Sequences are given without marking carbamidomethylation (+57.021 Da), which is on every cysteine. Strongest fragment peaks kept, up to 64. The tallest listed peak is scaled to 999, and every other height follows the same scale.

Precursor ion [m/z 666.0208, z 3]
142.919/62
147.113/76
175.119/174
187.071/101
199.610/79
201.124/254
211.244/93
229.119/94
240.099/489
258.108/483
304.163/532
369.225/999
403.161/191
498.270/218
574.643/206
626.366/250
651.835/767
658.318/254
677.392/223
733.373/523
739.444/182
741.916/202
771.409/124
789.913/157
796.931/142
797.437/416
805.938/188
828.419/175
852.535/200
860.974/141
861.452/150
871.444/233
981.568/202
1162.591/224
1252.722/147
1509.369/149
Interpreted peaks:
ion	m/z
y1 +R	175.119
y3 +PP	369.225
y4 +E	498.270
y5 +K	626.366
y6 +L	739.444
y7 +L	852.535
y8 +E	981.568
y11 +ASL	1252.722
y12++ +T	677.392
y13++ +E	741.916
y14++ +Q	805.938
b3 +AGE	258.108
y14-H2O++	796.931
y14-NH3++	797.437
y15-H2O++	860.974
y15-NH3++	861.452
b3-H2O	240.099
int GE	187.071
int SL	201.124
Ranked matches: {"AGEQQETASLELLKEPPR": "99%"}
Elemental formula: C85H142N24O31
Calculated monoisotopic mass: 1995.0273 Da
Intensity explained: 57%
Cleavages seen: 12 of 17
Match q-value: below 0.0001
Protein's organism: Mus musculus
Stretches of unproven order: A1-E3, A8-L10

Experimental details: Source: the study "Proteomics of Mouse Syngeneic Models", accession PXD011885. Sampled organism(s): Mus musculus. Conditions of this sample: strain: A20; tumor type: B cell lymphoma; extract: membrane-enriched fraction. enzyme=trypsin. The instrument in this experiment was Q Exactive; ions were fragmented by HCD.